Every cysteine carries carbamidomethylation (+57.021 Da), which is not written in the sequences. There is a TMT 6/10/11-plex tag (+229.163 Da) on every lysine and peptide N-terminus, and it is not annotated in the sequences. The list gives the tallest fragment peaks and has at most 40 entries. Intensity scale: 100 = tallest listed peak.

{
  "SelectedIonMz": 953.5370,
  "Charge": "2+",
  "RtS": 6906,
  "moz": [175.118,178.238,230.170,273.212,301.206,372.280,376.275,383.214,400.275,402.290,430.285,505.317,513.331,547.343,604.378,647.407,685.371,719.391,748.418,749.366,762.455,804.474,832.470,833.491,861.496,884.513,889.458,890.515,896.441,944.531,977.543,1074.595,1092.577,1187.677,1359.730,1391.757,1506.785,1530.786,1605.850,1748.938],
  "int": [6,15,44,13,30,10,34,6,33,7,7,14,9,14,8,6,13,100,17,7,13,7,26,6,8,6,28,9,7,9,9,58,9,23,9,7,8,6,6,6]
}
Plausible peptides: {"AVFGDLPSGAGTVEK": "secure"}
Molecular formula: C80[13C]8H142N18[15N]2O26
Calculated mass: 1905.0613 Da
Mass error: -1.0 ppm
Backbone bonds with an ion: 11 of 14
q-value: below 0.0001
Order not shown by the fragments: G4-D5, G11-V13
Ion assignments: 719.391 [b5], 1074.595 [y9], 230.170 [tag ion], 376.275 [y1], 400.275 [b2], 301.206 [b1], 832.470 [b6], 1187.677 [y10], 547.343 [b3], 505.317 [y2], 273.212 [a1], 762.455 [y5], 372.280 [a2], 1359.730 [y12], 890.515 [y7], 944.531 [precursor-H2O 2+], 977.543 [y8], 1506.785 [y13], 833.491 [y6], 1530.786 [b14], 1605.850 [y14]

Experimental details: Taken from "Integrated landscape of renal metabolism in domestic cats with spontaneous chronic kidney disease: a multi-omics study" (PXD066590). Sample origin: Felis catus. Conditions of this sample: material: kidney cortex. Digestion protease: trypsin. Run on Orbitrap Fusion Lumos.